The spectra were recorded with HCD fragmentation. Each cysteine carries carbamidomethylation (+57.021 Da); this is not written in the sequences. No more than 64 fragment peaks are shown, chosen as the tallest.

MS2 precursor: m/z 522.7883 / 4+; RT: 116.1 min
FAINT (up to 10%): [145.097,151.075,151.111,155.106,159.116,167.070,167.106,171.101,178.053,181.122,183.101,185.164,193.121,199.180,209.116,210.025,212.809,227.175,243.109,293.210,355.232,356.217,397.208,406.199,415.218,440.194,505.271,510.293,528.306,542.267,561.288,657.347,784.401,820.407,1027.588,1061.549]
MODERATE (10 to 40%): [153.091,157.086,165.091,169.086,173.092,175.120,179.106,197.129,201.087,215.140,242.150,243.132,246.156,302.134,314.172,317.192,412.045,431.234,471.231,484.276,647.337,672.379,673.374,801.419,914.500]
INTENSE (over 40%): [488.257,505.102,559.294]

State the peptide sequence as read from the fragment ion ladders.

The precursor appears at m/z 522.7883 with charge 4+; its neutral mass is 2087.124 Da.

y series, reading in from the C-terminus, initial value water plus a proton (19.018):
y1 175.120: +156.102 = R
y2 246.156: +71.036 = A
y3 317.192: +71.036 = A
y4 431.234: +114.042 = N
y5 488.257: +57.023 = G
y6 559.294: +71.037 = A
y7 672.379: +113.085 = L/I
y8 801.419: +129.040 = E
y9 914.500: +113.081 = L/I
y10 1027.588: +113.088 = L/I
MH+ minus the last y ion: 1060.54 = a stretch of undetermined residues

In the b series, reading runs from the N-terminus and begins at a proton (1.007):
b? 242.150: +241.143 = possibly L/I + Q
b? 355.232: +113.082 = L/I
b? 484.276: +129.044 = E
b? 647.337: +163.061 = Y
b? 1061.549: +414.212 = a stretch of undetermined residues

From these steps alone: [241.143 Da]LEY[414.212 Da]LLELAGNAAR. Leu and Ile weigh the same, so both are written L.

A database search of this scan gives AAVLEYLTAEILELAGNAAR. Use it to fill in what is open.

- AAV: calculated 241.143, observed 241.143
- LTAE: calculated 414.211, observed 414.212
Total: 2087.126 Da calculated, 2087.124 Da from the precursor.

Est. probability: 99%
Fragment assignments: y1 +R 175.120; y2 +A 246.156; y3 +A 317.192; y4 +N 431.234; y5 +G 488.257; y6 +A 559.294; y7 +L 672.379; y8 +E 801.419; y9 +L 914.500; y10 +I 1027.588; b3 +AAV 242.150; b4 +L 355.232; b5 +E 484.276; b6 +Y 647.337; b10 1061.549; y5-NH3 471.231; y6-NH3 542.267; y8-NH3 784.401; internal-TA-CO 145.097; internal-TA 173.092; internal-LT-H2O 197.129; internal-IL-CO 199.180; internal-AE 201.087; internal-LT 215.140; internal-IL 227.175; internal-AGN 243.109; internal-LE 243.132; internal-TAE 302.134; internal-AEI 314.172; internal-EIL 356.217; internal-LEY 406.199; internal-LTAE 415.218